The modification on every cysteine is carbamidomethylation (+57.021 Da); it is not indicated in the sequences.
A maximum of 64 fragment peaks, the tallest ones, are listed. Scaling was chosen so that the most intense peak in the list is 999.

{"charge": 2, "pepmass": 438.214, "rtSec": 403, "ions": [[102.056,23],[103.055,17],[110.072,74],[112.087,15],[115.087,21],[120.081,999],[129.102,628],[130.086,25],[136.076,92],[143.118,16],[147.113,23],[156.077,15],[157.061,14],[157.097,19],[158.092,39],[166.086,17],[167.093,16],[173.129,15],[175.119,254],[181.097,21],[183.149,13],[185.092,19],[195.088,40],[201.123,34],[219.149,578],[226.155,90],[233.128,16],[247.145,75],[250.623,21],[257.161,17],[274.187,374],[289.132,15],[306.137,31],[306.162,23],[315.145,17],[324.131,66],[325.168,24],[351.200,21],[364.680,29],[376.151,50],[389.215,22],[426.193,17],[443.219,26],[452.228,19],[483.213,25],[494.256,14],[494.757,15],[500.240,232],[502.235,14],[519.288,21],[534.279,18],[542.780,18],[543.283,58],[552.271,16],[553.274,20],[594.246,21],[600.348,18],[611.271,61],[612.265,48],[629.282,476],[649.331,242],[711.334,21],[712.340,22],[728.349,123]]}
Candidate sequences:
* FVEGHMR (confidence 99%)
Modifications: none | Calculated monoisotopic mass: 874.4120 Da | Cleavages seen: 6 of 6 | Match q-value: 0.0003 | Source protein: VWFA domain-containing protein (CHLRE_08g364300v5, A0A2K3DGS4) | Residues: 454-460 | Observed mass: 874.413 Da | Order not fixed by the main ion series: none
Peak labels: 102.056 is immonium E, 110.072 is immonium H, 112.087 is immonium R-17, 120.081 is immonium F, 158.092 is y1-17, 167.093 is internal GH-28, 175.119 is y1, 195.088 is internal GH, 219.149 is a2, 247.145 is b2, 250.623 is y4^2+, 289.132 is y2-17, 306.137 is y5-18^2+, 306.162 is y2, 315.145 is y5^2+, 324.131 is internal EGH, 364.680 is y6^2+, 426.193 is y3-17, 443.219 is y3, 483.213 is y4-17, 500.240 is y4, 611.271 is y5-18, 629.282 is y5, 728.349 is y6

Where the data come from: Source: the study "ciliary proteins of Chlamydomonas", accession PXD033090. The sample analysed here came from Chlamydomonas reinhardtii. Recorded for this sample: strain: 21gr (CC-1690, mt+); genotype: wild type; material: cilia. Cleavage enzyme: trypsin. The measurements used Q Exactive HF as the mass spectrometer and HCD for fragmentation.